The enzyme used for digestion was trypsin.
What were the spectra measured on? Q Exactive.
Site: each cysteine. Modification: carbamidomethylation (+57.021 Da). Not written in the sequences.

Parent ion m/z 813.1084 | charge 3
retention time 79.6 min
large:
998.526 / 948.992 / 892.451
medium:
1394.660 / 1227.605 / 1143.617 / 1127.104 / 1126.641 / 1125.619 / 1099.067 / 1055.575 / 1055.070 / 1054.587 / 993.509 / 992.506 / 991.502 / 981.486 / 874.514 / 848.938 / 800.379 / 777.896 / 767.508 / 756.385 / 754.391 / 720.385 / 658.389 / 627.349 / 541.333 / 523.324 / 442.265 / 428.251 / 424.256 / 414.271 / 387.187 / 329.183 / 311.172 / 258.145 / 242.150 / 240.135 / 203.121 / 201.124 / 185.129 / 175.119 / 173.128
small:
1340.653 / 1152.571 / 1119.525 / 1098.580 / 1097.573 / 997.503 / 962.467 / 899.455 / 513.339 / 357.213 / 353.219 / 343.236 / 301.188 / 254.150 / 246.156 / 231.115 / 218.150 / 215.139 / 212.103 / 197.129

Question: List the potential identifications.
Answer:
* ALGSLVLSAADAN[+0.9840]RVPAGDALAVER (high)

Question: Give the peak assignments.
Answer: 173.128 = internal-SL-CO | 175.119 = y1+ | 185.129 = b2+ | 197.129 = internal-VP | 201.124 = internal-SL | 240.135 = internal-LGS-H2O | 242.150 = b3+ | 258.145 = internal-LGS | 301.188 = a4+ | 311.172 = b4-H2O+ | 329.183 = b4+ | 357.213 = internal-GSLV | 414.271 = a5+ | 424.256 = b5-H2O+ | 442.265 = b5+ | 513.339 = a6+ | 523.324 = b6-H2O+ | 541.333 = b6+ | 627.349 = y12++ | 658.389 = y6+ | 756.385 = y7-NH3+ | 777.896 = y15++ | 848.938 = y17++ | 892.451 = y18++ | 948.992 = y19++ | 981.486 = y10-NH3+ | 998.526 = y10+ | 1055.070 = y21++ | 1055.575 = y21++ iso1 | 1098.580 = y22++ | 1127.104 = y23++

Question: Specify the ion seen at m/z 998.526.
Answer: m/z 998.526 is y10+: the last 10 residues (PAGDALAVER), charge 1+.

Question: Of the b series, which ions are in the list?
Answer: b2, b3, b4, b5 and b6.